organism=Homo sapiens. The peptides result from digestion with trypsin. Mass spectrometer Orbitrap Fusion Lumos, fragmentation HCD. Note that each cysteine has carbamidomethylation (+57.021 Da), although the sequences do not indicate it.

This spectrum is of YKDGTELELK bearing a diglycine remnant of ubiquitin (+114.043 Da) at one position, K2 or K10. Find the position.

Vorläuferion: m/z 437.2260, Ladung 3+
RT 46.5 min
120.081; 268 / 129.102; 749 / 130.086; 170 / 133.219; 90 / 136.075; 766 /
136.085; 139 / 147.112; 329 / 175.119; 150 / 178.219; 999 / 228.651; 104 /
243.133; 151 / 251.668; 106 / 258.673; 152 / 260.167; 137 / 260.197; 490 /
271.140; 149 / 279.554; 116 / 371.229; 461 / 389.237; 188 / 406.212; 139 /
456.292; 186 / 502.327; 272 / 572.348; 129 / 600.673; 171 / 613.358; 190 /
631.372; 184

The answer is K2, corresponding to YK(+114.04)DGTELELK. Compatible with y(1) at 147.112, y(2) at 260.197 and y(4) at 502.327: K2. Not compatible: K10.

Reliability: near certain, 99%
Labelled peaks: 136.075 (imm Y), 129.102 (y(1)-H2O), 260.197 (y(2)), 371.229 (y(3)-H2O), 147.112 (y(1)), 502.327 (y(4)), 613.358 (y(5)-H2O), 389.237 (y(3)), 631.372 (y(5)), 130.086 (y(1)-NH3), 243.133 (EL internal), 406.212 (b(2)), 251.668 (y(4)²⁺)